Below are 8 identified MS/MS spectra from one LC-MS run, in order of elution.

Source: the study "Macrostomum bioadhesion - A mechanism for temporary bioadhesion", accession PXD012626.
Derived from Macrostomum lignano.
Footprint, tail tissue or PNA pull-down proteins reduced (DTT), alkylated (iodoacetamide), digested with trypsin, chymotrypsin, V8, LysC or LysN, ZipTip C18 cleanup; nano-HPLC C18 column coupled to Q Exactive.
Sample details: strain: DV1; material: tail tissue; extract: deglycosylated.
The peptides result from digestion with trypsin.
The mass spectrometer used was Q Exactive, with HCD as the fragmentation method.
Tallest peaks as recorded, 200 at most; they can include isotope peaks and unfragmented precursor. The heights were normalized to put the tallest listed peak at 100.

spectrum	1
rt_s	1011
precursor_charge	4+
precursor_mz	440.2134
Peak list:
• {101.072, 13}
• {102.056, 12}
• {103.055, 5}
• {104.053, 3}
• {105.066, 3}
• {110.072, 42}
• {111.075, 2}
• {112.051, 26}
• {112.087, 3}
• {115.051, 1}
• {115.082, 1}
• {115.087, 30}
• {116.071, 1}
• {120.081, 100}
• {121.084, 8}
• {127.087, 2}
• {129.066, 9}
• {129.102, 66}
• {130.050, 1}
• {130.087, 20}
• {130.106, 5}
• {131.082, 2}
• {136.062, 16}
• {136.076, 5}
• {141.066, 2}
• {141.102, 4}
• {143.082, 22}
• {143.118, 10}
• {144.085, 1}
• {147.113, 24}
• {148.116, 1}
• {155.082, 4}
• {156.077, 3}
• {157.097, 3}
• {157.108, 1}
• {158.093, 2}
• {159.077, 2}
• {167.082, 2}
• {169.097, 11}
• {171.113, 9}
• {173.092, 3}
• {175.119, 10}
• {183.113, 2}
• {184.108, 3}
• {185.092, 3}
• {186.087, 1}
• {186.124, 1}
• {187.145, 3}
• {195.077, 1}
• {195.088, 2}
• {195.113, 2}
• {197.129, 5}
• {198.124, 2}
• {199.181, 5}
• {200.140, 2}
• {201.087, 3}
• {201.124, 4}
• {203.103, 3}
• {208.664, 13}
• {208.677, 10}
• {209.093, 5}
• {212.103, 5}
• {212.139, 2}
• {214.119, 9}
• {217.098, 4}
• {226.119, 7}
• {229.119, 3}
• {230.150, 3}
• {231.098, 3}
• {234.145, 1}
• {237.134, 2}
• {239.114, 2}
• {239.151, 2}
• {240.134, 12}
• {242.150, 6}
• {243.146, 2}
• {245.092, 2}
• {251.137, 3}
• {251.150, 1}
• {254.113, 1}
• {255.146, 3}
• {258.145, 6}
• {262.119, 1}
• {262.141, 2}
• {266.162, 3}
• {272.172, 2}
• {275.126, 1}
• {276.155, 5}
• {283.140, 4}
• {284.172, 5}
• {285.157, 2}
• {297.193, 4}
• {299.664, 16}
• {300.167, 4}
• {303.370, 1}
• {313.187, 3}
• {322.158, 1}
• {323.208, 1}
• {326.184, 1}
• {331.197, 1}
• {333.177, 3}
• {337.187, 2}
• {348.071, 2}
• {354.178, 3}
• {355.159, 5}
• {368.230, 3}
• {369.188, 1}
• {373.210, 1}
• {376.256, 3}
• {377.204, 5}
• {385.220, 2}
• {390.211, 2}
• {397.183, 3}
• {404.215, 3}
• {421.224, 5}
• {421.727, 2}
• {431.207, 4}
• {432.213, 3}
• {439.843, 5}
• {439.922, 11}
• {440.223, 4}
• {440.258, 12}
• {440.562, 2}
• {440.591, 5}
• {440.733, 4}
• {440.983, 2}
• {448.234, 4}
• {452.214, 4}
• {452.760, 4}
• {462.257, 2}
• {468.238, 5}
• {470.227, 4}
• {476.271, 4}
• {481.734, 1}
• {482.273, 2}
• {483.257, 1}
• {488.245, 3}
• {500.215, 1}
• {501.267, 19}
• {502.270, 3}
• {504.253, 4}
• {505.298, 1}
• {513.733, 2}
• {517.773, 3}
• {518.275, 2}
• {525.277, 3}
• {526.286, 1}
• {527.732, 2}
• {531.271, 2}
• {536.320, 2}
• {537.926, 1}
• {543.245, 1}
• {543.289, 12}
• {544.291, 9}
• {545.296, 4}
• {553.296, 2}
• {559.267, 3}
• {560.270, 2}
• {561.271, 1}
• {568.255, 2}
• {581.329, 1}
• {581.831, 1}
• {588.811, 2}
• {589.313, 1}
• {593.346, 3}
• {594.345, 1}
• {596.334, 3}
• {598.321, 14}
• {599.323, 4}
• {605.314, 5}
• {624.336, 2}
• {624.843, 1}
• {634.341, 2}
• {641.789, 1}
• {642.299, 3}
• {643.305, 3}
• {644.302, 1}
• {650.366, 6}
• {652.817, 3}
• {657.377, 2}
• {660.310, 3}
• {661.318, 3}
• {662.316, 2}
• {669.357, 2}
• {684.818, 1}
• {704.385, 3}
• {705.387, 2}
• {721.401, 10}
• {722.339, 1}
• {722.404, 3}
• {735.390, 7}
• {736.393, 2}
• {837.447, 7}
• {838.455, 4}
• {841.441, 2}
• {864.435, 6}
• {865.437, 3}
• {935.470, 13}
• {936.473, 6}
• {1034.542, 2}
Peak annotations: y1 = 147.113 | y2 = 276.155 | y3 = 377.204 | y4 = 476.271 | y5 = 605.314 | y6 = 704.385 | y7 = 841.441 | y7++ = 421.224 | y11++ = 684.818 | b2 = 262.119 | b3 = 390.211 | b8++ = 527.732 | b10++ = 641.789 | y1-H2O = 129.102 | y1-NH3 = 130.087 | y2-H2O = 258.145 | y11-CH4SO++ = 652.817 | b2-NH3 = 245.092 | b9-H2O++ = 568.255 | immonium Q = 101.072 | immonium E = 102.056 | immonium M = 104.053 | immonium H = 110.072 | immonium F = 120.081 | immonium H 13C = 111.075 | immonium F 13C = 121.084 | y1-H2O 13C = 130.106 | y1 13C = 148.116 | y7++ 13C = 421.727 | y6 13C = 705.387
Interpretation: FNKDQM[Oxidation]HHVEVTEK (98%)
Modifications: oxidation on M6
Molecular formula: C75H116N22O25S
Species: Macrostomum lignano
Residues whose order the peaks leave open: F1-N2, D4-H7
Looks chimeric with: KGGGMQTISATHK [z=3] - b2 = 186.124 | b3 = 243.146 | y2 = 284.172 | b4 = 300.167 | y3 = 385.220 | b5 = 431.207 | y5 = 543.289 | b6 = 559.267 | b7 = 660.310

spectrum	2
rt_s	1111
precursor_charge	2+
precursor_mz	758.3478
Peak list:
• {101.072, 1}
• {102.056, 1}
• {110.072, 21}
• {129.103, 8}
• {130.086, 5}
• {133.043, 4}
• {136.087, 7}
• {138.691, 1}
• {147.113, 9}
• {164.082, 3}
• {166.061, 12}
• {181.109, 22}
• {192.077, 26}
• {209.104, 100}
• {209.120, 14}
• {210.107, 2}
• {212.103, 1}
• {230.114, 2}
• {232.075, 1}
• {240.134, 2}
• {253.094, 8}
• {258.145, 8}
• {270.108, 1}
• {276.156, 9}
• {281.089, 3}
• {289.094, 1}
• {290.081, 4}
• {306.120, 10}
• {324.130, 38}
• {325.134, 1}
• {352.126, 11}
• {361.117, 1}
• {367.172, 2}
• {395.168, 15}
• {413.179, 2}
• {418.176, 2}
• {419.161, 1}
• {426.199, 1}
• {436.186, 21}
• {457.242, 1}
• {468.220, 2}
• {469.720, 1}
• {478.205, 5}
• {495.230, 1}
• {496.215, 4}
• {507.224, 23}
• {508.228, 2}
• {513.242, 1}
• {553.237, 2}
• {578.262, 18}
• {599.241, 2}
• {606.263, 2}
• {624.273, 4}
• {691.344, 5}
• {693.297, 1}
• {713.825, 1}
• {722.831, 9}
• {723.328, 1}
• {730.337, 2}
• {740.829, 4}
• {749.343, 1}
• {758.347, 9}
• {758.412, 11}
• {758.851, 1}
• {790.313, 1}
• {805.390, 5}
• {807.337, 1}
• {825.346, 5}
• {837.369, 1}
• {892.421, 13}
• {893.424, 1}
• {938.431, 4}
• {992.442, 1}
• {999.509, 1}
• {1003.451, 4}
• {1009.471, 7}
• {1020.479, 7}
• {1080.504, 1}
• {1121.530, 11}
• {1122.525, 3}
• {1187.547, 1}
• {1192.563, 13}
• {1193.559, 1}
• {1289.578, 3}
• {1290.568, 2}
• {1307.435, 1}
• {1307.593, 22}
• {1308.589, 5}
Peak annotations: y1 = 147.113 | y2 = 276.156 | y3 = 436.186 | y4 = 507.224 | y5 = 578.262 | y6 = 691.344 | y7 = 805.390 | y8 = 892.421 | y9 = 1020.479 | y10 = 1121.530 | y11 = 1192.563 | y12 = 1307.593 | y13++ = 722.831 | b2 = 209.104 | b3 = 324.130 | b4 = 395.168 | b5 = 496.215 | b6 = 624.273 | b8 = 825.346 | b8++ = 413.179 | b9 = 938.431 | b9++ = 469.720 | b10 = 1009.471 | b11 = 1080.504 | y1-H2O = 129.103 | y1-NH3 = 130.086 | y2-H2O = 258.145 | y3-H2O = 418.176 | y3-NH3 = 419.161 | y9-NH3 = 1003.451 | y12-H2O = 1289.578 | y13-H2O++ = 713.825 | b3-H2O = 306.120 | b5-H2O = 478.205 | b6-H2O = 606.263 | b7-H2O = 693.297 | b8-H2O = 807.337 | b10-NH3 = 992.442 | a2 = 181.109 | a4 = 367.172 | a5 = 468.220 | prec-H2O++ = 749.343 | prec++ = 758.347 | internal TQ-H2O = 212.103 | internal TQ = 230.114 | internal AC[Carbamidomethyl] = 232.075 | internal HD = 253.094 | internal C[Carbamidomethyl]E = 290.081 | internal AC[Carbamidomethyl]E = 361.117 | immonium Q = 101.072 | immonium E = 102.056 | immonium H = 110.072 | immonium C(cam) = 133.043 | b2 13C = 210.107 | b3 13C = 325.134 | y4 13C = 508.228 | y13++ 13C = 723.328 | prec++ 13C = 758.851 | y8 13C = 893.424 | y10 13C = 1122.525 | y11 13C = 1193.559 | y12 13C = 1308.589
Interpretation: AHDATQSNLAAC[Carbamidomethyl]EK (99%)
Modifications: carbamidomethylation on C12
Molecular formula: C60H98N20O24S
Residues whose order the peaks leave open: none

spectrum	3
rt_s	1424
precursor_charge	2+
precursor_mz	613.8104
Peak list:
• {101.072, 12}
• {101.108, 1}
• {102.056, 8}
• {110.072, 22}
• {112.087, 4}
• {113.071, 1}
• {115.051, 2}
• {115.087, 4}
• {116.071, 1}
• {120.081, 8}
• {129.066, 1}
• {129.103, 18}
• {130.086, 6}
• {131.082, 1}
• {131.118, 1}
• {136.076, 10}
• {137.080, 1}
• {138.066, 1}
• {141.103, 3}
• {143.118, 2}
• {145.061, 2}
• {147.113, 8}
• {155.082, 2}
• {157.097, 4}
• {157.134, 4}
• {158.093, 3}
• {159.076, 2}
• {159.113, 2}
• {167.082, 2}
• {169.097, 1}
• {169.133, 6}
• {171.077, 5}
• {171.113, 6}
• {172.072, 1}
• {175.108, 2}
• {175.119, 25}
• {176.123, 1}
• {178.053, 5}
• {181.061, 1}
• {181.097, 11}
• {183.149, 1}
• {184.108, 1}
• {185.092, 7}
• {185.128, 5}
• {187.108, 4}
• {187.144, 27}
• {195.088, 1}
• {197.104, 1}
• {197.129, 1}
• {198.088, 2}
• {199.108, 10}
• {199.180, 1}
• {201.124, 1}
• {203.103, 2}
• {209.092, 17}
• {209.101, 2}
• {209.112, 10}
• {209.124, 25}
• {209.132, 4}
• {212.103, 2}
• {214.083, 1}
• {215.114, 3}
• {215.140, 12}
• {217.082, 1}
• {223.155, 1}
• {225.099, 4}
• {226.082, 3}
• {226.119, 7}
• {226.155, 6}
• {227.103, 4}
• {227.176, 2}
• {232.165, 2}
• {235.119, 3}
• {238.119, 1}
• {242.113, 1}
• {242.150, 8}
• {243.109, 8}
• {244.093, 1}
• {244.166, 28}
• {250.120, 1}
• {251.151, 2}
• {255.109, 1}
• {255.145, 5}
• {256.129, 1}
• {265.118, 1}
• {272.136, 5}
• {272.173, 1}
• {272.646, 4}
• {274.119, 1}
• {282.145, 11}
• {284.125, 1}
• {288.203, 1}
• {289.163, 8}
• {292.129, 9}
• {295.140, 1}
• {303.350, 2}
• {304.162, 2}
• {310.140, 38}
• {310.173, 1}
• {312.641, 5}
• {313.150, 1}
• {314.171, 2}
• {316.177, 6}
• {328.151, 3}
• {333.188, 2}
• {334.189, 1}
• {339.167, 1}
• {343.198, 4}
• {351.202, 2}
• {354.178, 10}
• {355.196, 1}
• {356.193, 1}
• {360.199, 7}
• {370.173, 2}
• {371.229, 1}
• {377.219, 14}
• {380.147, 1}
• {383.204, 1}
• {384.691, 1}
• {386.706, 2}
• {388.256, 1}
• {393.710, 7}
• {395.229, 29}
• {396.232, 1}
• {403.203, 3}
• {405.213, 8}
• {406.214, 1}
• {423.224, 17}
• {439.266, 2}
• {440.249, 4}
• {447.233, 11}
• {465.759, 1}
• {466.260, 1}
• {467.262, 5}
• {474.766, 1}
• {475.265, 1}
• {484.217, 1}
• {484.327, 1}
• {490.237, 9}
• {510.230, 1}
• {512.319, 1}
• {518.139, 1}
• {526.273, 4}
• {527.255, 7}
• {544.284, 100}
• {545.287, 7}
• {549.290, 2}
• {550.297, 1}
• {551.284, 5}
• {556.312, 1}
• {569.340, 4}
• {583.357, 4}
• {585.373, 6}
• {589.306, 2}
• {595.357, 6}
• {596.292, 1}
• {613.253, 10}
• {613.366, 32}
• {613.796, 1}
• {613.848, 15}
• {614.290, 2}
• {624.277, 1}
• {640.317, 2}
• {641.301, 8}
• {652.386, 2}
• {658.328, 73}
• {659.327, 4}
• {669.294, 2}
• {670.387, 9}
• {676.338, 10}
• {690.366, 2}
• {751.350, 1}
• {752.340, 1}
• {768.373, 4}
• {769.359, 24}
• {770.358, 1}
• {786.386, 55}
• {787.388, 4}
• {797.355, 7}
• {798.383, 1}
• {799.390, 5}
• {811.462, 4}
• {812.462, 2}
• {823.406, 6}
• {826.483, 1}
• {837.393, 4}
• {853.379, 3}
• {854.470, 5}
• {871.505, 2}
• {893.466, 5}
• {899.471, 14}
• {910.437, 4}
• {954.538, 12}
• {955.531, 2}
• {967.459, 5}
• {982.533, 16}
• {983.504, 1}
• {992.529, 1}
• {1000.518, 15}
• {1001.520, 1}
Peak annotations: y1 = 175.119 | y2 = 289.163 | y3 = 360.199 | y4 = 447.233 | y5 = 544.284 | y5++ = 272.646 | y6 = 658.328 | y7 = 786.386 | y8 = 899.471 | y9 = 1000.518 | y10++ = 549.290 | b2 = 227.103 | b3 = 328.151 | y1-NH3 = 158.093 | y2-NH3 = 272.136 | y5-H2O = 526.273 | y5-NH3 = 527.255 | y6-H2O = 640.317 | y6-NH3 = 641.301 | y7-H2O = 768.373 | y7-NH3 = 769.359 | y7-H2O++ = 384.691 | b2-H2O = 209.092 | b3-H2O = 310.140 | b4-H2O = 423.224 | b5-H2O = 551.284 | a1 = 102.056 | a2 = 199.108 | internal SA-CO = 131.082 | internal PS-CO = 157.097 | internal SA = 159.076 | internal PS-H2O = 167.082 | internal NP-CO = 184.108 | internal PS = 185.092 | internal TL-CO = 187.144 | internal TL-H2O = 197.129 | internal NP = 212.103 | internal QN-CO = 215.114 | internal TL = 215.140 | internal PSA-H2O = 238.119 | internal LQ = 242.150 | internal QN = 243.109 | internal PSA = 256.129 | internal TLQ = 343.198 | internal LQN = 356.193 | internal NPSA = 370.173 | internal PTLQ = 440.249 | immonium Q = 101.072 | immonium R-NH3 = 112.087 | y1 13C = 176.123 | y5 13C = 545.287 | y6 13C = 659.327 | y7-NH3 13C = 770.358 | y7 13C = 787.388 | y9 13C = 1001.520
Interpretation: EPTLQNPSANR (99%)
Modifications: none
Molecular formula: C50H83N17O19
Residues whose order the peaks leave open: none

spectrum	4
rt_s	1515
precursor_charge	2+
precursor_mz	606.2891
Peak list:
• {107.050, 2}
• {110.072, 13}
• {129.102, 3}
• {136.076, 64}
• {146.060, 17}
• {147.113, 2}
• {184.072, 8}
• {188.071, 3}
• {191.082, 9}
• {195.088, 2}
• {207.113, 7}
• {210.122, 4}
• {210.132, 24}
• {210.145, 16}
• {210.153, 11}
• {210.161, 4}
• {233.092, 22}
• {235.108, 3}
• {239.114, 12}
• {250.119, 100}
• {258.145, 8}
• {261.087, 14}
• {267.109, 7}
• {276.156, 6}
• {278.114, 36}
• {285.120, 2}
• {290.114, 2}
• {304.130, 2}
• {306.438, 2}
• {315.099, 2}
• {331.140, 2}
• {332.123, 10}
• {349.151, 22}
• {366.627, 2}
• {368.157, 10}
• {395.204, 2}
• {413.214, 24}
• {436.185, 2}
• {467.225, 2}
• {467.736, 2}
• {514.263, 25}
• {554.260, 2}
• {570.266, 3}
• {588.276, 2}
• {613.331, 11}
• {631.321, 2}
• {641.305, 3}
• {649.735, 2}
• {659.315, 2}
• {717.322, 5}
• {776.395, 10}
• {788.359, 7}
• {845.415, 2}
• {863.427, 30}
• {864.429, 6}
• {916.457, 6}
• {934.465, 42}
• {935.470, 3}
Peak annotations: y1 = 147.113 | y2 = 276.156 | y3 = 413.214 | y4 = 514.263 | y5 = 613.331 | y6 = 776.395 | y7 = 863.427 | y8 = 934.465 | y8++ = 467.736 | b2 = 278.114 | b3 = 349.151 | b4 = 436.185 | y1-H2O = 129.102 | y2-H2O = 258.145 | y3-H2O = 395.204 | y7-H2O = 845.415 | y8-H2O = 916.457 | b2-NH3 = 261.087 | b3-H2O = 331.140 | b3-NH3 = 332.123 | a2 = 250.119 | internal YA-CO = 207.113 | internal YA = 235.108 | internal TH = 239.114 | internal HE = 267.109 | internal THE = 368.157 | internal VTHE = 467.225 | immonium H = 110.072 | immonium Y = 136.076 | y7 13C = 864.429 | y8 13C = 935.470
Interpretation: NYASYVTHEK (99%)
Modifications: none
Molecular formula: C54H78N14O18
Residues whose order the peaks leave open: N1-Y2

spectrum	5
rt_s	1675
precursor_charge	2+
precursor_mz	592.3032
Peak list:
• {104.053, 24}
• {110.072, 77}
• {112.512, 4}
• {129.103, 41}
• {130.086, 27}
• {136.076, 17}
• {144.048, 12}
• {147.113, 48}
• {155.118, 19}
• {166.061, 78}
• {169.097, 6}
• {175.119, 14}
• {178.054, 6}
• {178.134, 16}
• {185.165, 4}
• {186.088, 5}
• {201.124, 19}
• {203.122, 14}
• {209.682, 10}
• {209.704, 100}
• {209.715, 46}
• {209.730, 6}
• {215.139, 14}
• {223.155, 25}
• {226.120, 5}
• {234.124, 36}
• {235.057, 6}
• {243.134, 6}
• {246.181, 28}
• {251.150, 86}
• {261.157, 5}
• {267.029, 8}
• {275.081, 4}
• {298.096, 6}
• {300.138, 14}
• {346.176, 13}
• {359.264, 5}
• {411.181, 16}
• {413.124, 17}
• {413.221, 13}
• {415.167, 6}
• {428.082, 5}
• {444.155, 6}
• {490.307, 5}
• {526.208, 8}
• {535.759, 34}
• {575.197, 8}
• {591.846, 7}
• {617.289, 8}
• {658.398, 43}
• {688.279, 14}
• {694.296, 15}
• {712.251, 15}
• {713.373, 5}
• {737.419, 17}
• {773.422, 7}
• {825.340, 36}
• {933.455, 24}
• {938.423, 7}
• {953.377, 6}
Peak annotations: y1 = 147.113 | y2 = 246.181 | y3 = 359.264 | y4 = 490.307 | y6 = 658.398 | y7 = 773.422 | y8 = 933.455 | y9++ = 535.759 | b2 = 251.150 | b3 = 411.181 | b4 = 526.208 | b6 = 694.296 | b7 = 825.340 | b8 = 938.423 | y1-H2O = 129.103 | y1-NH3 = 130.086 | a2 = 223.155 | internal PA = 169.097 | internal HC[Carbamidomethyl] = 298.096 | internal PAM = 300.138 | internal HC[Carbamidomethyl]D = 413.124 | internal PAMI = 413.221 | internal DPAM = 415.167 | internal C[Carbamidomethyl]DPA = 444.155 | immonium M = 104.053 | immonium H = 110.072
Interpretation: IHC[Carbamidomethyl]DPAMIVK (99%)
Modifications: carbamidomethylation on C3
Molecular formula: C51H86N14O14S2
Residues whose order the peaks leave open: P5-A6

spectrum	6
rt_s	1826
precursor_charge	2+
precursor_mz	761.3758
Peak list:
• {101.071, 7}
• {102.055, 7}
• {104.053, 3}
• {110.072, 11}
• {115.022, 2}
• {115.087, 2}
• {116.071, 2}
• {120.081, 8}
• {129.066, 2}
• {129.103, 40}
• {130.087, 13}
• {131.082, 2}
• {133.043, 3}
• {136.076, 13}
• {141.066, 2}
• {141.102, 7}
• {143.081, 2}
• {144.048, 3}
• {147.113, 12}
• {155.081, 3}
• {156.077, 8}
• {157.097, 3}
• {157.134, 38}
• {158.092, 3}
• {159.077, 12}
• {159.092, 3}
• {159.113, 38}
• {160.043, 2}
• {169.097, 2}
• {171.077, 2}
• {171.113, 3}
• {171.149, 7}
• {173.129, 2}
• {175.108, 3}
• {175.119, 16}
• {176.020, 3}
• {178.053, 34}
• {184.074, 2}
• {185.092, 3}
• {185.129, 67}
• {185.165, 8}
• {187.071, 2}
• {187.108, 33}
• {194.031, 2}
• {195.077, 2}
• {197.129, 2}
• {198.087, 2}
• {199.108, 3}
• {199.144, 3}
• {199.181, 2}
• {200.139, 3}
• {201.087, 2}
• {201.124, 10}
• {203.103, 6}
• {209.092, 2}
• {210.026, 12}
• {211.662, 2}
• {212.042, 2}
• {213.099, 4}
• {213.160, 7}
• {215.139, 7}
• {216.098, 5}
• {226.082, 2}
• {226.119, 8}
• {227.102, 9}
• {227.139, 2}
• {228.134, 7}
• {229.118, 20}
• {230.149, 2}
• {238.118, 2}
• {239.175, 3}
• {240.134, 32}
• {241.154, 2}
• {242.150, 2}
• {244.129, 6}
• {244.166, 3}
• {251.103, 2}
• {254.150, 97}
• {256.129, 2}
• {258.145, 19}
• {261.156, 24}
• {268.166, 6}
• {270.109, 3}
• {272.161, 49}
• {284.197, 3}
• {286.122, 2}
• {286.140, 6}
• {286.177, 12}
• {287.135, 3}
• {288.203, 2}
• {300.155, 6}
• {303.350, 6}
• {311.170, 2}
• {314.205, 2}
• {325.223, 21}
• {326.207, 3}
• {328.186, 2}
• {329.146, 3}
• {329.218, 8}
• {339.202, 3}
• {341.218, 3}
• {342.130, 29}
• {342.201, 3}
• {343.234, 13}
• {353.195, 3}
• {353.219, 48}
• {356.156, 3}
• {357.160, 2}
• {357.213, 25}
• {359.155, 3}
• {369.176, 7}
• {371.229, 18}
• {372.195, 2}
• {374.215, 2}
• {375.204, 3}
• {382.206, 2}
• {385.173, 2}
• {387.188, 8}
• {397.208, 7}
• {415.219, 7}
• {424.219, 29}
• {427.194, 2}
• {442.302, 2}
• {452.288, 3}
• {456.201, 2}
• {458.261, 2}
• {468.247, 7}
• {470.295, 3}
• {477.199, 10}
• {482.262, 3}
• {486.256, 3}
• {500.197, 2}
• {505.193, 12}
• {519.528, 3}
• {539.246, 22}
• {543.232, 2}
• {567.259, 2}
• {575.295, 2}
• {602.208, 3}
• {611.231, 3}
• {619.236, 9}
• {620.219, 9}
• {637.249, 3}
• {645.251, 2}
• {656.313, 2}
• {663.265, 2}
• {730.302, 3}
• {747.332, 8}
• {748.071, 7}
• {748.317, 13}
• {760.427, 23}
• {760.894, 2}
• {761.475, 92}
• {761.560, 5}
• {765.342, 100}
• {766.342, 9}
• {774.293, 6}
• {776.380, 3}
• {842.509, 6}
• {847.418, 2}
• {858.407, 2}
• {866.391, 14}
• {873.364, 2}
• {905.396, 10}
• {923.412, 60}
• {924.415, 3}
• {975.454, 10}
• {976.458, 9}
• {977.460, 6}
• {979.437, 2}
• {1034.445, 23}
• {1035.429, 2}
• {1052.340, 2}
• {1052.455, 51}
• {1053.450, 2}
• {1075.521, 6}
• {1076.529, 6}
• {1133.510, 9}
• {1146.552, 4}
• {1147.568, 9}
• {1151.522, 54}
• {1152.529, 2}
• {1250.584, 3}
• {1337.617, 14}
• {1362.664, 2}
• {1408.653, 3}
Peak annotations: y1 = 147.113 | y2 = 261.156 | y3 = 424.219 | y4 = 539.246 | y6 = 765.342 | y7 = 866.391 | y8 = 923.412 | y9 = 1052.455 | y10 = 1151.522 | y11 = 1250.584 | y12 = 1337.617 | y13 = 1408.653 | b2 = 185.129 | b3 = 272.161 | b4 = 371.229 | b5 = 470.295 | y1-H2O = 129.103 | y1-NH3 = 130.087 | y2-NH3 = 244.129 | y6-H2O = 747.332 | y6-NH3 = 748.317 | y8-H2O = 905.396 | y9-H2O = 1034.445 | y9-NH3 = 1035.429 | y10-H2O = 1133.510 | y10-H2O++ = 567.259 | b3-H2O = 254.150 | b4-H2O = 353.219 | b5-H2O = 452.288 | a2 = 157.134 | a3 = 244.166 | a4 = 343.234 | a5 = 442.302 | internal AS-CO = 131.082 | internal AS-H2O = 141.066 | internal AS = 159.077 | internal SV-CO = 159.113 | internal SV-H2O = 169.097 | internal TP-CO = 171.113 | internal VV-CO = 171.149 | internal EG = 187.071 | internal SV = 187.108 | internal TP = 199.108 | internal VV = 199.144 | internal VE-CO = 201.124 | internal PE-H2O = 209.092 | internal PE = 227.102 | internal VE = 229.118 | internal GTP-H2O = 238.118 | internal ASV-H2O = 240.134 | internal GTP = 256.129 | internal ASV = 258.145 | internal SVV-H2O = 268.166 | internal VEG = 286.140 | internal SVV = 286.177 | internal VVE = 328.186 | internal PED = 342.130 | internal ASVV = 357.213 | internal EGTP = 385.173 | internal VEGT = 387.188 | internal SVVE = 415.219 | internal PEDY = 505.193 | internal PEDYN = 619.236 | immonium E = 102.055 | immonium Y = 136.076 | y6 13C = 766.342 | y8 13C = 924.415 | y9 13C = 1053.450 | y10 13C = 1152.529
Interpretation: IASVVEGTPEDYNK (99%)
Modifications: none
Molecular formula: C66H104N16O25
Residues whose order the peaks leave open: P9-E10

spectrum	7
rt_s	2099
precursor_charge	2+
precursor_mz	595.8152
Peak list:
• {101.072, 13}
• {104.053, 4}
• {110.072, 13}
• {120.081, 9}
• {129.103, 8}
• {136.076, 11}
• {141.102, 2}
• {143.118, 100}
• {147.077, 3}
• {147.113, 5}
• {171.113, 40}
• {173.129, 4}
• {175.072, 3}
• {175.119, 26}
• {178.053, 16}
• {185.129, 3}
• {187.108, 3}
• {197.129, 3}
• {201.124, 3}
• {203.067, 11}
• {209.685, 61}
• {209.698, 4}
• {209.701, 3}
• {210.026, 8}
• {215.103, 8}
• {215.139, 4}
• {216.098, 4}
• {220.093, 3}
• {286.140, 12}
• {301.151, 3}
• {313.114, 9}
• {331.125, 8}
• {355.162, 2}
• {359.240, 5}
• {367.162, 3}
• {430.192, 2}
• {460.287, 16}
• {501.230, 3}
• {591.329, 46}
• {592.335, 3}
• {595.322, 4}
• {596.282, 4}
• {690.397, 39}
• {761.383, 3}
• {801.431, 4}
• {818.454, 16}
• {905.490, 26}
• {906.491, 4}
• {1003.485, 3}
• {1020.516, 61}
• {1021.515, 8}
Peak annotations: y1 = 175.119 | y3 = 359.240 | y4 = 460.287 | y5 = 591.329 | y6 = 690.397 | y7 = 818.454 | y8 = 905.490 | y9 = 1020.516 | b2 = 171.113 | b3 = 286.140 | b5 = 501.230 | y7-NH3 = 801.431 | y9-NH3 = 1003.485 | b4-H2O = 355.162 | a2 = 143.118 | internal DS-CO = 175.072 | internal AI = 185.129 | internal VD-CO = 187.108 | internal DS = 203.067 | internal VD = 215.103 | internal SQ = 216.098 | internal DSQ-H2O = 313.114 | internal DSQ = 331.125 | internal VDSQ = 430.192 | immonium Q = 101.072 | immonium M = 104.053 | y5 13C = 592.335 | y8 13C = 906.491 | y9 13C = 1021.515
Interpretation: AVDSQVMTAIR (99%)
Modifications: none
Molecular formula: C49H87N15O17S
Residues whose order the peaks leave open: A1-V2, A9-I10

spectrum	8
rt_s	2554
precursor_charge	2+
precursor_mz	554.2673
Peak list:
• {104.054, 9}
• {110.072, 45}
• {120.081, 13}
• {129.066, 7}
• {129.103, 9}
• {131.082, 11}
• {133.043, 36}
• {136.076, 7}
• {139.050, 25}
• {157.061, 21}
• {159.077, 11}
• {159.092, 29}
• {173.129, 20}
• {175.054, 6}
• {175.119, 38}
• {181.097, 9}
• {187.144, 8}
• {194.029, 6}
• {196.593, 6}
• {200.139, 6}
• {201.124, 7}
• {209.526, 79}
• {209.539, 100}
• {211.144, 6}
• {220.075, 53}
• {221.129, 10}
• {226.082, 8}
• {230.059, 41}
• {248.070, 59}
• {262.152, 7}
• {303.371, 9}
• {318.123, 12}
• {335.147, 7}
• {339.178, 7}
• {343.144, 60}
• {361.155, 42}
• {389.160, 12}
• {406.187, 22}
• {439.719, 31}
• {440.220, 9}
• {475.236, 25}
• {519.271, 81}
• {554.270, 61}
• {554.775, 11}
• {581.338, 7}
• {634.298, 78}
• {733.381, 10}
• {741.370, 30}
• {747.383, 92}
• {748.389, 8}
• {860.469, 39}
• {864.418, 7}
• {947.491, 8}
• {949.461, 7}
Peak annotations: y1 = 175.119 | y2 = 335.147 | y3 = 406.187 | y4 = 519.271 | y5 = 634.298 | y6 = 747.383 | y7 = 860.469 | y8 = 947.491 | b2 = 248.070 | b3 = 361.155 | y2-NH3 = 318.123 | y3-NH3 = 389.160 | b2-H2O = 230.059 | b3-H2O = 343.144 | a1 = 133.043 | a2 = 220.075 | prec++ = 554.270 | internal SI-CO = 173.129 | internal SI = 201.124 | prec++ 13C = 554.775 | y6 13C = 748.389
Interpretation: C[Carbamidomethyl]SILDIAC[Carbamidomethyl]R (99%)
Modifications: carbamidomethylation on C1 and carbamidomethylation on C8
Molecular formula: C44H78N14O15S2
Residues whose order the peaks leave open: none